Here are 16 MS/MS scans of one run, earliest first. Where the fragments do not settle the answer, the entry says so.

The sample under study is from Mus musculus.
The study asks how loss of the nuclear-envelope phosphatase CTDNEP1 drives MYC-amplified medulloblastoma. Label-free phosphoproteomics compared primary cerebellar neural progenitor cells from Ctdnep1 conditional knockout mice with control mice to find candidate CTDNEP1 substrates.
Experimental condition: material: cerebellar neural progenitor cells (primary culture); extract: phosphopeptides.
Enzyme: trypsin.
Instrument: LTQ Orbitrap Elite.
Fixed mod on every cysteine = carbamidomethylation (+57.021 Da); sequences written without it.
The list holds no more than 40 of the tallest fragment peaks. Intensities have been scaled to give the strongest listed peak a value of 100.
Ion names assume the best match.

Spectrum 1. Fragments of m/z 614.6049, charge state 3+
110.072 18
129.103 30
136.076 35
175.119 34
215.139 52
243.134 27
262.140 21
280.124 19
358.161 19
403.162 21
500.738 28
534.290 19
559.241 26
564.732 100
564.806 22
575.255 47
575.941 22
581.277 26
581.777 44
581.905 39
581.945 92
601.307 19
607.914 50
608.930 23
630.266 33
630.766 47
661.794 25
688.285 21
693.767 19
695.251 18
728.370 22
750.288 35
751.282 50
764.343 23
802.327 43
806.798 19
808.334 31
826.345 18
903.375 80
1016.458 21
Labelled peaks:
ion	m/z
y1 +R	175.119
y4 +HCS	559.241
y4^2	280.124
y5 +E	688.285
y6 +N	802.327
y7 +T	903.375
y8 +L	1016.458
b8	826.345
b7-H2O	695.251
b8-H3PO4	728.370
b8-H2O	808.334
parent-H3PO4^3	581.945
parent-NH3^3	608.930
immonium H	110.072
Match: RS[Phospho]SGASSLLTNEHCSR (prob. 0.30) / RSS[Phospho]GASSLLTNEHCSR (prob. 0.30) / RSSGAS[Phospho]SLLTNEHCSR (prob. 0.25)
Observed mass: 1840.793 Da

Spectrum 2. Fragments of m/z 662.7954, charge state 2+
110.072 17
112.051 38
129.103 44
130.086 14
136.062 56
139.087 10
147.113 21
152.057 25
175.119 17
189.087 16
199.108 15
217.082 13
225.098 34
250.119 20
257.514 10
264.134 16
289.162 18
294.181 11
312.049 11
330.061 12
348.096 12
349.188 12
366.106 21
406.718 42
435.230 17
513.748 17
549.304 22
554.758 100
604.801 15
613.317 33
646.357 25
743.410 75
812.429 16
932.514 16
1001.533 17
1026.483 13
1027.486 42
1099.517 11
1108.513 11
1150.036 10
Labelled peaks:
ion	m/z
y1 +K	147.113
y2 +F	294.181
y5 +PSA	549.304
y6 +P	646.357
y7 +P	743.410
y10 +PTS[Phospho]	1108.513
y10^2	554.758
b2 +SE	217.082
y1-H2O	129.103
y1-NH3	130.086
y8-H3PO4	812.429
y8-H3PO4^2	406.718
a2	189.087
int. PT	199.108
int. PTS[Phospho]-H2O	348.096
int. PTS[Phospho]	366.106
Match: SEPTS[Phospho]PPPSAFK (prob. 0.98)
Mods: phosphorylation on S5
Chemical formula: C56H86N13O22P
Theoretical neutral mass: 1323.5748 Da
Precursor error: +1.1 ppm
Share of listed intensity explained: 49%
Backbone bonds with an ion: 6 of 11
Observed mass: 1323.576 Da

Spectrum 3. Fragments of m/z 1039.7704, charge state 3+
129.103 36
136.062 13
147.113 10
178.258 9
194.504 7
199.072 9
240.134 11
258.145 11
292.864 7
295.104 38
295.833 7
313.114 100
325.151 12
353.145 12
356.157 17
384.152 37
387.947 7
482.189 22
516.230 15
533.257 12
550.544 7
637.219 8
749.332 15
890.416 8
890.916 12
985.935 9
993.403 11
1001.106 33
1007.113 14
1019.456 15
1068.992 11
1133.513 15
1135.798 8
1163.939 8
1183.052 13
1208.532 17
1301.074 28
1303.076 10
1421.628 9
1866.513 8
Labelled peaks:
ion	m/z
y1 +K	147.113
y4 +QEE	533.257
y6 +TD	749.332
y8 +ED	993.403
y10 +SK	1208.532
y12 +NV	1421.628
y15^2 +KET	890.416
y17^2 +EE	1019.456
y18^2 +V	1068.992
y19^2 +E	1133.513
y20^2 +V	1183.052
b2 +[Gln->pyro-Glu]-QS	199.072
b3 +N	313.114
b4 +A	384.152
y1-H2O	129.103
y2-H2O	258.145
y4-NH3	516.230
b3-H2O	295.104
a4	356.157
parent-H3PO4^3	1007.113
y15^2 iso1	890.916
Match: [Gln->pyro-Glu]-QSNASS[Phospho]DVEVEEKETNVSKEDTDQEEK (prob. 0.70) / [Gln->pyro-Glu]-QSNAS[Phospho]SDVEVEEKETNVSKEDTDQEEK (prob. 0.25)
Observed mass: 3116.289 Da

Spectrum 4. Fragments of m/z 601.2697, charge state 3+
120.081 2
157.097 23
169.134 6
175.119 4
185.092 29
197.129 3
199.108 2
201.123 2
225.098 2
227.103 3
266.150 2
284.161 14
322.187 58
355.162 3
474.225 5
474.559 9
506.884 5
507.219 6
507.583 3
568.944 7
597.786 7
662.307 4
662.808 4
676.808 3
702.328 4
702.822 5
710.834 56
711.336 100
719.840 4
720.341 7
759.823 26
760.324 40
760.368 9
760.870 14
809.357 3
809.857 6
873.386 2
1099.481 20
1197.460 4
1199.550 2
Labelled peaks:
ion	m/z
y1 +R	175.119
y2 +F	322.187
y11^2	759.823
y11^3	506.884
y12^2 +V	809.357
b2 +SP	185.092
b3 +V	284.161
y9-H3PO4^2	597.786
y10-H3PO4^2	662.307
y11-H3PO4^2	710.834
y12-H3PO4^2	760.368
b3-H2O	266.150
a2	157.097
int. PV-CO	169.134
int. PV	197.129
int. PE-CO	199.108
int. PE	227.103
int. PEQ	355.162
immonium F	120.081
y11^3 iso1	507.219
y10-H3PO4^2 iso1	662.808
y11^2 iso1	760.324
y12-H3PO4^2 iso1	760.870
y12^2 iso1	809.857
Match: SPVPEQFQS[Phospho]REDFR (prob. 0.90)
Mods: phosphorylation on S9
Chemical formula: C75H113N22O28P
Theoretical neutral mass: 1800.7832 Da
Precursor error: +2.2 ppm
Share of listed intensity explained: 65%
Backbone bonds with an ion: 4 of 13
Observed mass: 1800.787 Da

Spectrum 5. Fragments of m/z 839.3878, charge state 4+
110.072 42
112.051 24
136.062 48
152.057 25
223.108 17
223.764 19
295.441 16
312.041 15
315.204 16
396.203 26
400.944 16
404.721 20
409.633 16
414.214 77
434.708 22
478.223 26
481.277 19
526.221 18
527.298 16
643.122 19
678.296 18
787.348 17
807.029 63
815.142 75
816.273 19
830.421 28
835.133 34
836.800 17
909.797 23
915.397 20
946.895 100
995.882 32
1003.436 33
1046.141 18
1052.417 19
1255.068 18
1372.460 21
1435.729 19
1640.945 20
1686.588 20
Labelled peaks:
ion	m/z
y3 +PAK	315.204
b7^2	434.708
b8^2 +S	478.223
b14^2	787.348
y5-H3PO4	481.277
b23-NH3^2	1255.068
parent-NH3^4	835.133
immonium H	110.072
Match: RPFTNDHSLDEGM[Oxidation]GLVHSNTATEHIPS[Phospho]PAK (prob. 0.55)
Observed mass: 3353.522 Da

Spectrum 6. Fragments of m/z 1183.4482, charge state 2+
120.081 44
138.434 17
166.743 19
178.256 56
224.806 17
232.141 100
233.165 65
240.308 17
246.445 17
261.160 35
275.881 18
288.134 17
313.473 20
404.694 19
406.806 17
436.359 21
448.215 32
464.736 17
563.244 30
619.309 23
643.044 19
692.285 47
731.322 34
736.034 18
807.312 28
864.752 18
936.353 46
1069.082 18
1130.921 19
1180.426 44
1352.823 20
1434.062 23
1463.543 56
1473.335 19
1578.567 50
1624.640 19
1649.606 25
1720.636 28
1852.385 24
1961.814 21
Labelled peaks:
ion	m/z
y2 +GR	232.141
y4 +TD	448.215
y5 +D	563.244
y6 +E	692.285
y7 +D	807.312
y8 +E	936.353
y10 +ED	1180.426
b2 +FL	261.160
b6	619.309
y13-H3PO4	1463.543
y14-H3PO4	1578.567
y15-H3PO4	1649.606
y16-H3PO4	1720.636
a2	233.165
immonium F	120.081
Match: FLESAAADVS[Phospho]DEDEDEDTDGR (prob. 0.99)
Mods: phosphorylation on S10
Chemical formula: C91H137N24O48P
Theoretical neutral mass: 2364.8755 Da
Precursor error: +2.7 ppm
Share of listed intensity explained: 56%
Backbone bonds with an ion: 9 of 20
Observed mass: 2364.882 Da

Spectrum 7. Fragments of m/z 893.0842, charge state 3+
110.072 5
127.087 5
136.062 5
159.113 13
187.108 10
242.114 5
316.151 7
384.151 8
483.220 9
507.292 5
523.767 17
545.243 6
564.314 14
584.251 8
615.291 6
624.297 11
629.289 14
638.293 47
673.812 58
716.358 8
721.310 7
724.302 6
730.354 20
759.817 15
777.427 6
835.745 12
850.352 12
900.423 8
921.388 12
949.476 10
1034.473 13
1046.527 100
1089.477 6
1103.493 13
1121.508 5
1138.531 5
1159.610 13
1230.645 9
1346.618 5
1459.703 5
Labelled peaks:
ion	m/z
y8	1089.477
y8^2	545.243
Match: AAWGGGYGAEGGAGLEALEEKVVYS[Phospho]R (prob. 0.45) / AAWGGGYGAEGGAGLEALEEKVVY[Phospho]SR (prob. 0.10)
Observed mass: 2676.231 Da

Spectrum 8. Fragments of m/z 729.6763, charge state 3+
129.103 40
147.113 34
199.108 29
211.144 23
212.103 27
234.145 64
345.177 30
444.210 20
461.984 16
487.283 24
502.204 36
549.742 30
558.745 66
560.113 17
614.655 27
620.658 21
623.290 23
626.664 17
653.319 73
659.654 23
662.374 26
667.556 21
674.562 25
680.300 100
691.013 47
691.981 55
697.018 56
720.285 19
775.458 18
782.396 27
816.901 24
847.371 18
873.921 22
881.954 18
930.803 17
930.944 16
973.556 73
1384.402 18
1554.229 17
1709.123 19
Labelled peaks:
ion	m/z
y1 +K	147.113
y2 +S	234.145
y6	662.374
y7 +I	775.458
y9 +PT	973.556
y9^2	487.283
y18^3	691.981
b2 +LP	211.144
y1-H2O	129.103
y3-H2O	345.177
y14-H3PO4^2	782.396
b10-H3PO4^2	558.745
b15-H2O^2	847.371
parent-H3PO4^3	697.018
Match: LPNNSS[Phospho]RPST[Phospho]PTISVLESK (prob. 0.35) / LPNNSSRPS[Phospho]T[Phospho]PTISVLESK (prob. 0.25) / LPNNSS[Phospho]RPS[Phospho]TPTISVLESK (prob. 0.20) / LPNNS[Phospho]SRPST[Phospho]PTISVLESK (prob. 0.05)
Observed mass: 2186.007 Da

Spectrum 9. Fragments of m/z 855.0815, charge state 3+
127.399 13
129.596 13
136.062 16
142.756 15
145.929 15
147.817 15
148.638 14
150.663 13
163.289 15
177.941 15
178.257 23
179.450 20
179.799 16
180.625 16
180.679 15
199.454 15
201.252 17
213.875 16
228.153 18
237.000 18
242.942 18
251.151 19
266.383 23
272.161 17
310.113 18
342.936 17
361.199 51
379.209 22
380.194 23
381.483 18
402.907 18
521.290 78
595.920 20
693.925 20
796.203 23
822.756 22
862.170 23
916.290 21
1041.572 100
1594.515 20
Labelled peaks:
ion	m/z
y10	1041.572
y10^2	521.290
b2 +HL	251.151
b3 +Q	379.209
b3-H2O	361.199
Match: HLQPTPEPQS[Phospho]PTEPPAWGSSIVK (prob. 0.35) / HLQPT[Phospho]PEPQSPTEPPAWGSSIVK (prob. 0.20)
Observed mass: 2562.223 Da

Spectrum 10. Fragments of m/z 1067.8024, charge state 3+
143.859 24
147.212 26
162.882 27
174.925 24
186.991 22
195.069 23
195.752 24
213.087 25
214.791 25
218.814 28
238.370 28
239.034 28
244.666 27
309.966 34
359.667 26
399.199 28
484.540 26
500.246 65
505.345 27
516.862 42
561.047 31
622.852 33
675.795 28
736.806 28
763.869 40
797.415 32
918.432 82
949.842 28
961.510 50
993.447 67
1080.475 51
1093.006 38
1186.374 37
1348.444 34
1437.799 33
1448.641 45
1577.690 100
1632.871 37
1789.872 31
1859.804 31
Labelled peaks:
ion	m/z
y3 +HDK	399.199
y4 +T	500.246
y7 +PSL	797.415
b10	993.447
b11 +S	1080.475
b15	1448.641
b16 +E	1577.690
y14-H3PO4^2	763.869
Match: SLGYHSGAGYSPDGVEPIS[Phospho]PVSS[Phospho]PSLTHDK (prob. 0.35) / SLGYHSGAGYSPDGVEPISPVS[Phospho]S[Phospho]PSLTHDK (prob. 0.10) / SLGYHSGAGYSPDGVEPIS[Phospho]PVS[Phospho]SPSLTHDK (prob. 0.10)
Observed mass: 3200.385 Da

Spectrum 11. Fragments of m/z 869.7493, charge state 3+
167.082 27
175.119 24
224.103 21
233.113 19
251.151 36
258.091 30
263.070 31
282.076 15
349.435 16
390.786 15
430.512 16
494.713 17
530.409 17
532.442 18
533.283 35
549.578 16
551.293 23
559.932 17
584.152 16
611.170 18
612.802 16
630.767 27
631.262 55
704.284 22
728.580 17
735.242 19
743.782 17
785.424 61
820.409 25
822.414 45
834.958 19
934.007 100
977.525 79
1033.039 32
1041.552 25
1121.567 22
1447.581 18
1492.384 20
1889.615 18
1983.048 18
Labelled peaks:
ion	m/z
y1 +R	175.119
y14^2	785.424
y15^2 +V	834.958
y17^2 +PT	934.007
y18^2 +S	977.525
y19^2 +Q	1041.552
y20^2 +C	1121.567
y19-NH3^2	1033.039
Match: TS[Phospho]PCQSPTVPEYSAPSLPIRPSR (prob. 0.75) / T[Phospho]SPCQSPTVPEYSAPSLPIRPSR (prob. 0.10)
Observed mass: 2606.226 Da

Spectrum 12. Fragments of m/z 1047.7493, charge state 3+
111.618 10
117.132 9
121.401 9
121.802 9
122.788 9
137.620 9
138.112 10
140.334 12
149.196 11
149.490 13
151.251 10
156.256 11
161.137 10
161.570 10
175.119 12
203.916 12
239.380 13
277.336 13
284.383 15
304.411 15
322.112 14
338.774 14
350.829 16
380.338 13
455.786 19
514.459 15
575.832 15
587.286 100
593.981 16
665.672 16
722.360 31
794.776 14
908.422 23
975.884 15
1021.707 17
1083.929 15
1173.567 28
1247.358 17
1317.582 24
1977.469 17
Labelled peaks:
ion	m/z
y1 +R	175.119
y7	722.360
y9 +AD	908.422
y12 +PPA	1173.567
y12^2	587.286
Match: NY[Phospho]AGEEEEEGSGSSEGFEPPAADGQFSGAR (prob. 0.25) / NYAGEEEEEGSGSS[Phospho]EGFEPPAADGQFSGAR (prob. 0.10) / NYAGEEEEEGS[Phospho]GSSEGFEPPAADGQFSGAR (prob. 0.10) / NYAGEEEEEGSGS[Phospho]SEGFEPPAADGQFSGAR (prob. 0.10)
Observed mass: 3140.226 Da

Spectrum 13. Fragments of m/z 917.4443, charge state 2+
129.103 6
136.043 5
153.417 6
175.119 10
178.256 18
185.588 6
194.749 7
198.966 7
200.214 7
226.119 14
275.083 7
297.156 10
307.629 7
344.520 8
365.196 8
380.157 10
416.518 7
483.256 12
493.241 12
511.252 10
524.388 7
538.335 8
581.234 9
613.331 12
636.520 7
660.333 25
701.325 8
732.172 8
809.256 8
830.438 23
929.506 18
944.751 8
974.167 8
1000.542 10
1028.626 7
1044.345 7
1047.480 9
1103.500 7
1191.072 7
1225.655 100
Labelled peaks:
ion	m/z
y1 +R	175.119
y6	660.333
y8 +GL	830.438
y9 +V	929.506
y10 +A	1000.542
y12 +PQ	1225.655
y12^2	613.331
b6-H3PO4	511.252
int. PQ	226.119
int. PQA	297.156
Match: SGS[Phospho]PSLPQAVGLPSEATR (prob. 0.55) / S[Phospho]GSPSLPQAVGLPSEATR (prob. 0.15) / SGSPS[Phospho]LPQAVGLPSEATR (prob. 0.15)
Observed mass: 1832.874 Da

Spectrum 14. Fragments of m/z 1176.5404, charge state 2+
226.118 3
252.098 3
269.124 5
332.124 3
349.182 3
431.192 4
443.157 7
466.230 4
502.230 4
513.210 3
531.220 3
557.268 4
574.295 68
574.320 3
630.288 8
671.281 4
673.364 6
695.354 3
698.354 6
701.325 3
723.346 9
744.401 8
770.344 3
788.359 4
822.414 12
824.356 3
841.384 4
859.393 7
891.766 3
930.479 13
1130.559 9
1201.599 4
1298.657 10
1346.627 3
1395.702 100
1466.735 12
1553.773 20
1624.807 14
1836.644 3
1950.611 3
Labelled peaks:
ion	m/z
y3 +SSR	349.182
y5 +PQ	574.295
y6 +V	673.364
y7 +A	744.401
y8 +W	930.479
y10 +AE	1130.559
y11 +A	1201.599
y12 +P	1298.657
y13 +P	1395.702
y13^2	698.354
y14 +A	1466.735
y15 +S	1553.773
y16 +A	1624.807
y5-NH3	557.268
b3-H3PO4	269.124
b5-H3PO4	531.220
b6-H3PO4	630.288
b7-H3PO4	701.325
b8-H3PO4	788.359
b9-H3PO4	859.393
int. PQ	226.118
int. PPAAE	466.230
Match: AQS[Phospho]FDVASAPPAAEWAVPQSSR (prob. 0.99)
Mods: phosphorylation on S3
Chemical formula: C100H151N28O36P
Theoretical neutral mass: 2351.0583 Da
Precursor error: +3.4 ppm
Share of listed intensity explained: 80%
Backbone bonds with an ion: 12 of 21
Observed mass: 2351.066 Da

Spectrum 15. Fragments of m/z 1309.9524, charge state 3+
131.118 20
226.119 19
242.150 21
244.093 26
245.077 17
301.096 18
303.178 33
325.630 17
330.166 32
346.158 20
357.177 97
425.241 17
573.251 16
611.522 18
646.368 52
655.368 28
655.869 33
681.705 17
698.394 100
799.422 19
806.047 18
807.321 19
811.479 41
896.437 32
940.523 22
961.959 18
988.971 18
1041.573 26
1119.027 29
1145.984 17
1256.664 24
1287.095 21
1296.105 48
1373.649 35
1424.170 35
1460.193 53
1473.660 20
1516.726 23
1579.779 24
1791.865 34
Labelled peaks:
ion	m/z
y3 +AGR	303.178
y7	698.394
y8 +L	811.479
y9 +E	940.523
y10 +T	1041.573
y12 +NT	1256.664
y15 +GEH	1579.779
y17 +PD	1791.865
y17^2	896.437
b2 +LQ	242.150
b3 +D	357.177
b7	799.422
y27-H3PO4^2	1373.649
y28-H3PO4^2	1424.170
int. PQ	226.119
int. QD	244.093
int. ISE	330.166
Match: LQDISELLATGVGLS[Phospho]DSEVEPDGEHNTTELPQAVAGR (prob. 0.45) / LQDISELLATGVGLSDS[Phospho]EVEPDGEHNTTELPQAVAGR (prob. 0.40)
Observed mass: 3926.835 Da

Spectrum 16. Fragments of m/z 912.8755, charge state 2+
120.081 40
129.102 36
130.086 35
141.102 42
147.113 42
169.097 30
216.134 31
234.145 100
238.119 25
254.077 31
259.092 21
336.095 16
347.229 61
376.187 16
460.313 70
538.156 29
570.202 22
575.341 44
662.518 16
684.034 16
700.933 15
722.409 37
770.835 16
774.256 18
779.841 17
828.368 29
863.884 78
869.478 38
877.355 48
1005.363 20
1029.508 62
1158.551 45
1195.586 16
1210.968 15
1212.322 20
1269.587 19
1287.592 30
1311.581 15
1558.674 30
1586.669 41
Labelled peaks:
ion	m/z
y1 +K	147.113
y2 +S	234.145
y3 +L	347.229
y4 +L	460.313
y5 +D	575.341
y6 +F	722.409
y7 +F	869.478
y8 +C	1029.508
y9 +E	1158.551
y10 +E	1287.592
y14^2	877.355
b2 +AP	169.097
b3 +S[Phospho]	336.095
b5 +SD	538.156
y1-H2O	129.102
y1-NH3	130.086
y2-H2O	216.134
y10-H2O	1269.587
y13-H3PO4	1558.674
y13-H3PO4^2	779.841
y14-H3PO4^2	828.368
b3-H3PO4	238.119
b9-H3PO4	1005.363
a2	141.102
parent-H3PO4^2	863.884
int. EE	259.092
int. FDL	376.187
int. CFFD	570.202
immonium F	120.081
Match: APS[Phospho]SDEECFFDLLSK (prob. 0.75) / APSS[Phospho]DEECFFDLLSK (prob. 0.20)
Observed mass: 1823.736 Da